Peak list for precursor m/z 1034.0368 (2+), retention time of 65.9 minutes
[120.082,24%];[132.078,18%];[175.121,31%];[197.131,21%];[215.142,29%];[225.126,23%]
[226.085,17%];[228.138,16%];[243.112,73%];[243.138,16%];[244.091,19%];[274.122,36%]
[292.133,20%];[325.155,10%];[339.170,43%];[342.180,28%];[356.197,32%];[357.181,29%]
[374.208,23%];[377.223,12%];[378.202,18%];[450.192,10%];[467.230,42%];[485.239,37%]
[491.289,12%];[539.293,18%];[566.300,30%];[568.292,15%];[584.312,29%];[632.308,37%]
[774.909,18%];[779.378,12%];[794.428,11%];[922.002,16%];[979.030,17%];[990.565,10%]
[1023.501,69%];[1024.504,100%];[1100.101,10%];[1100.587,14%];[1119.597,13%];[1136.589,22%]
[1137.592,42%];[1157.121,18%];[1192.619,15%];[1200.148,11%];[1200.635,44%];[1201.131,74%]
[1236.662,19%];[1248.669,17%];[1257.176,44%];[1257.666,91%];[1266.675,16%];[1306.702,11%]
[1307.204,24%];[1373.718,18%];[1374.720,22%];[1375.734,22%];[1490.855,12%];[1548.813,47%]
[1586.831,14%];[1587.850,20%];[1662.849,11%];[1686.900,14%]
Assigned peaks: 378.202 -> y4 | 491.289 -> y5 | 990.565 -> y10 | 1119.597 -> y11 | 1266.675 -> y12 | 1548.813 -> y15 | 774.909 -> y15^2 | 1662.849 -> y16 | 292.133 -> b3 | 1248.669 -> y12-H2O | 274.122 -> b3-H2O | 120.082 -> imm F
Ranked matches:
1) GSFINPNAFEDSLALLSSGK, 0.90
PTMs: none
Formula: C92H143N23O31
Monoisotopic mass: 2066.0320 Da
Mass error: +13.1 ppm
Explained intensity: 14%
Cleavages seen: 8 of 19
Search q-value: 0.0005
Protein match: Zinc-dependent alcohol dehydrogenase family protein (KII88_01880, A0AB35FY11)
Location: 280-299
Taxon: Leuconostoc gelidum
Neutral mass: 2066.059 Da

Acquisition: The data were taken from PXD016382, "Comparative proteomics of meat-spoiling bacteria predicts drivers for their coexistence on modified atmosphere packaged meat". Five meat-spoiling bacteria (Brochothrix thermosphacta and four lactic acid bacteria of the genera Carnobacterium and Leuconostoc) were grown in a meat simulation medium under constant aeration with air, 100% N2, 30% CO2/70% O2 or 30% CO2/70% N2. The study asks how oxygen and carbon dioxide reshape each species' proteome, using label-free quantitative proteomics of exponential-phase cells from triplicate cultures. Experimental condition: material: bacterial cells; medium: meat simulation medium; time: exponential growth phase. Enzyme: trypsin. Instrument and fragmentation method: Q Exactive HF-X, HCD.